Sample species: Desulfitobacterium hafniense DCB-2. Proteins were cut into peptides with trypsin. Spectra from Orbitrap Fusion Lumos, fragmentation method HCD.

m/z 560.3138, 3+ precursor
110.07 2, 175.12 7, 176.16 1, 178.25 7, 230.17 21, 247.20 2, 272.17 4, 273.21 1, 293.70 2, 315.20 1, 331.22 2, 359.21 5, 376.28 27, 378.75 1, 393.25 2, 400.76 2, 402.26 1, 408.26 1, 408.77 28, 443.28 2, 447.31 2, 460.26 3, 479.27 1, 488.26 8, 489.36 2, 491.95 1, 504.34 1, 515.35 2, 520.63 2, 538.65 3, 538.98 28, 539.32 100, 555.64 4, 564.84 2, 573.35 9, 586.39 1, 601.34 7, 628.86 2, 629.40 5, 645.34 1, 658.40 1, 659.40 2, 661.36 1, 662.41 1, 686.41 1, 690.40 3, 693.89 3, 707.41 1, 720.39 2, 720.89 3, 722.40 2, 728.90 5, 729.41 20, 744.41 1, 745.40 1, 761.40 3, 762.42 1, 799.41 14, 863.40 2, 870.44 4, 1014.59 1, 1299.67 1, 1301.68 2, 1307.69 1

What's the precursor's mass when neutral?
From (m/z − 1.00728) × 3 we get 1677.920 Da.

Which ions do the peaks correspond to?
175.12 y(1) +R, 408.77 y(5)²⁺, 359.21 b(1) +(tmt)-E, 488.26 b(2) +E, 601.34 b(3) +I, 863.40 b(5) +M(ox)D, 515.35 y(2)-NH3, 629.40 y(3)-NH3, 315.20 y(3)-NH3²⁺, 1014.59 y(7)-CH4SO, 799.41 b(5)-CH4SO, 870.44 b(6)-CH4SO, 331.22 a(1), 460.26 a(2), 573.35 a(3), 538.98 p-CH4SO³⁺, 230.17 tag ion

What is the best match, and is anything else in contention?
(tmt)-EEIM(ox)DAVNK(tmt)R [99%]

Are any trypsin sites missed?
The peptide has 1, after K9.